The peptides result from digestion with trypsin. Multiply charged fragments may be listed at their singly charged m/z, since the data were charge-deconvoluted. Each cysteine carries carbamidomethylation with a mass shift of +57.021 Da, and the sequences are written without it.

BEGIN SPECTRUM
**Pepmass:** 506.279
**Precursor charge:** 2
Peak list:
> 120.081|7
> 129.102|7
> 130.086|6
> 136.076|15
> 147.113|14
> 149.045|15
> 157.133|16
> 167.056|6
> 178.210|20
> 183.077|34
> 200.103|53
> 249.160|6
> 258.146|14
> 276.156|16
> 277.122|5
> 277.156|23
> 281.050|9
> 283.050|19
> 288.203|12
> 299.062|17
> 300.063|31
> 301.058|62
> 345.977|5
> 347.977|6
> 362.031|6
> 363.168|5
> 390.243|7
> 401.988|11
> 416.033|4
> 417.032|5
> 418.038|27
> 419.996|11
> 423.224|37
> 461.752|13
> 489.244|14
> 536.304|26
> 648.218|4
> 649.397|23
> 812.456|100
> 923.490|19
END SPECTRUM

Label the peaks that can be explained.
[(147.113, "y1"), (276.156, "y2"), (423.224, "y3"), (536.304, "y4"), (649.397, "y5"), (812.456, "y6"), (200.103, "b2"), (363.168, "b3"), (129.102, "y1-H2O"), (130.086, "y1-NH3"), (258.146, "y2-H2O"), (923.490, "y7-NH3"), (461.752, "y7-H2O^2"), (183.077, "b2-NH3"), (249.160, "int. YL-CO"), (277.156, "int. YL"), (120.081, "immonium F"), (136.076, "immonium Y")]

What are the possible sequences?
  AQYLIFEK: 0.99

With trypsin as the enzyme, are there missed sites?
It has none.

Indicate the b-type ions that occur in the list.
b2 and b3.

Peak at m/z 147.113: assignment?
What appears at m/z 147.113 is y1, namely the last residue (K), charge 1+.